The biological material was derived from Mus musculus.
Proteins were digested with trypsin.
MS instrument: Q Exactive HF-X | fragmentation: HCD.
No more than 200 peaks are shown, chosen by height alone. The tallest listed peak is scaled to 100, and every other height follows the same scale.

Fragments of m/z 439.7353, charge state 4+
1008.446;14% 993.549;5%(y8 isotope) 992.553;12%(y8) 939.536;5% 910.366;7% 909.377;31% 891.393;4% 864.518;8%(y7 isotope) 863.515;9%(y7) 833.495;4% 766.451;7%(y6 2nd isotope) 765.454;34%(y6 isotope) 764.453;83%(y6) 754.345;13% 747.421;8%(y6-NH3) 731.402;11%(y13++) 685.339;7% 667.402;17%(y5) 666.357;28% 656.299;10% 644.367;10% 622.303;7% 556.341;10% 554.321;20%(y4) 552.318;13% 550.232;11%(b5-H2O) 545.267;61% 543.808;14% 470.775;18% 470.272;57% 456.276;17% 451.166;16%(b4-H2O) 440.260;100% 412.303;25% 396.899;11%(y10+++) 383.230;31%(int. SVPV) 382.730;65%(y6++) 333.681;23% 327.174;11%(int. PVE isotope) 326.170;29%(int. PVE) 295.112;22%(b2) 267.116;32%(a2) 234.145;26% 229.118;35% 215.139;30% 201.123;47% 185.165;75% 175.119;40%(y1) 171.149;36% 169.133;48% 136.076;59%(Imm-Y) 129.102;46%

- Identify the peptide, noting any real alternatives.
  1) MYSSVPVEVPLNHKR: confident

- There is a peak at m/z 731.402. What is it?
  That's y13++ at m/z 731.402, in other words the last 13 residues (SSVPVEVPLNHKR), charge 2+.

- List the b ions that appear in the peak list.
  b2.

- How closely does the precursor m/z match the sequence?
  Against the calculated m/z of 439.7357, the error is -1.0 ppm.

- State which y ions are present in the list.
  y1, y4, y5, y6, y7, y8, y10 and y13.